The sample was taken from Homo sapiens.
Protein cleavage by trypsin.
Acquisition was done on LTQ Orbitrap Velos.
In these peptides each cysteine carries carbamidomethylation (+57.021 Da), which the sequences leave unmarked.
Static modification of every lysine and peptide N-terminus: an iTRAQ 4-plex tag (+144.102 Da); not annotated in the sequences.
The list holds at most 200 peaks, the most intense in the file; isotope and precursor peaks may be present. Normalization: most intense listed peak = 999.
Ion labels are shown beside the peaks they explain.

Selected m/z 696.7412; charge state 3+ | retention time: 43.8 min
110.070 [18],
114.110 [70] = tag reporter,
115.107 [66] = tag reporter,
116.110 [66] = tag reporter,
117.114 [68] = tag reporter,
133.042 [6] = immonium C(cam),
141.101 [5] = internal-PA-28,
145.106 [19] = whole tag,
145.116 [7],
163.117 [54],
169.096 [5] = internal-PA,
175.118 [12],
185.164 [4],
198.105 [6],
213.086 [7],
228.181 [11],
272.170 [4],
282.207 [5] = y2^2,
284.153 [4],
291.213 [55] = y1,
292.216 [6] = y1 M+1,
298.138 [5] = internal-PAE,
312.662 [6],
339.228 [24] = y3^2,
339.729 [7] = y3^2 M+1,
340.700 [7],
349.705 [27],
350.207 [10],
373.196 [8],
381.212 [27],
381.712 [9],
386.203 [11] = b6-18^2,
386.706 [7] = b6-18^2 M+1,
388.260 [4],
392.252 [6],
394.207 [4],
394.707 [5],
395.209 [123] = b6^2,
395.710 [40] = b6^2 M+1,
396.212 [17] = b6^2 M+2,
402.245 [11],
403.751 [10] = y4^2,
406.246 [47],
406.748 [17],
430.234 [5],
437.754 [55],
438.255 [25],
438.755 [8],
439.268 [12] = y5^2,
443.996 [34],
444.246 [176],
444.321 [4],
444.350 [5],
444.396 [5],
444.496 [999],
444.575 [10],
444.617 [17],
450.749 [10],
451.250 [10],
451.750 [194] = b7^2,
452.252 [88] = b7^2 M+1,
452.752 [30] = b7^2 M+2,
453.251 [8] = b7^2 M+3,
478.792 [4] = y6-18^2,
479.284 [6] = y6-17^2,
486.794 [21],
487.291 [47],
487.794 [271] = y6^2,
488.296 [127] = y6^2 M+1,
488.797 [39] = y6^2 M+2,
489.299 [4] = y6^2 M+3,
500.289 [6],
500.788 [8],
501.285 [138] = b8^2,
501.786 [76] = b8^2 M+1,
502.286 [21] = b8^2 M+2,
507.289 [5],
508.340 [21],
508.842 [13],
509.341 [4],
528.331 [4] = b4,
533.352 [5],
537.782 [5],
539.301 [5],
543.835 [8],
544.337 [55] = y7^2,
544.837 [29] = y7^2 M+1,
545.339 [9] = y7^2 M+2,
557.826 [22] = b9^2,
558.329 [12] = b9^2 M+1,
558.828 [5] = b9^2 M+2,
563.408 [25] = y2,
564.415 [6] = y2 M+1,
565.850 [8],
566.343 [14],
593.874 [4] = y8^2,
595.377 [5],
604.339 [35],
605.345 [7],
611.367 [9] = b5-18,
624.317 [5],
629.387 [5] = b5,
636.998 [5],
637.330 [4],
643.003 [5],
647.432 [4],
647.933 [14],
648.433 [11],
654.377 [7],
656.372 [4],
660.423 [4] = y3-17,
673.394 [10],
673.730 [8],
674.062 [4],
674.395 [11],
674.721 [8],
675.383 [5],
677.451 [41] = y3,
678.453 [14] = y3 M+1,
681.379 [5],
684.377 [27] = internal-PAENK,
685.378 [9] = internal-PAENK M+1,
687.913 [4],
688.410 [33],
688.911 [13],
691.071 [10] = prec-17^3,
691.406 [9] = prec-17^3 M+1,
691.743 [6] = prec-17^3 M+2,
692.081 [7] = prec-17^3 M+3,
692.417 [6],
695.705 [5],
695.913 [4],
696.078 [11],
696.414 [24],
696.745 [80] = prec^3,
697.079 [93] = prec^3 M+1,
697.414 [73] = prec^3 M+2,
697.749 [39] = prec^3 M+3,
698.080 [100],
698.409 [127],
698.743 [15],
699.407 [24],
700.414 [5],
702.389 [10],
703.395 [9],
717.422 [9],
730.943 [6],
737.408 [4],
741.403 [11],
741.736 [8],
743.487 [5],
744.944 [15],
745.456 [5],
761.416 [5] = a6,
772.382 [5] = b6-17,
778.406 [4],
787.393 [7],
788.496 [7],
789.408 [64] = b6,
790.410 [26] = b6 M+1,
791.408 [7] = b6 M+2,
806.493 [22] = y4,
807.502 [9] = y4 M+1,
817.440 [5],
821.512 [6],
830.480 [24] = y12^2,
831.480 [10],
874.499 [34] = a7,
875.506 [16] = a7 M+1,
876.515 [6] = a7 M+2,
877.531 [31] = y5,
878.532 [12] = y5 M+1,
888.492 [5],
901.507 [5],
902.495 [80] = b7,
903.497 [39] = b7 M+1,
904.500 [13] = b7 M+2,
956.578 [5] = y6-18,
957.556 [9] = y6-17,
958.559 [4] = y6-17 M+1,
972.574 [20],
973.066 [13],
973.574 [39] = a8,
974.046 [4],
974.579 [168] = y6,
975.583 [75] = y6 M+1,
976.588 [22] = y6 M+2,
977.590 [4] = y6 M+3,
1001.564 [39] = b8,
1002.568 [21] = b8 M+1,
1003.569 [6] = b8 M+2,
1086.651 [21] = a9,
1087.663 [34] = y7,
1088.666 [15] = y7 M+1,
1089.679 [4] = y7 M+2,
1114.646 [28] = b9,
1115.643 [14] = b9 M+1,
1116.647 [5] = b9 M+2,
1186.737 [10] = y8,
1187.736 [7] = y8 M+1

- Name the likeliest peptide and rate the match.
  RAGVTCIVLPAENKK (0.99)

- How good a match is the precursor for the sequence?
  Theoretical m/z = 696.7490, thus error = -11.1 ppm.

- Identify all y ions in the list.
  y1, y2, y3, y4, y5, y6, y7, y8 and y12.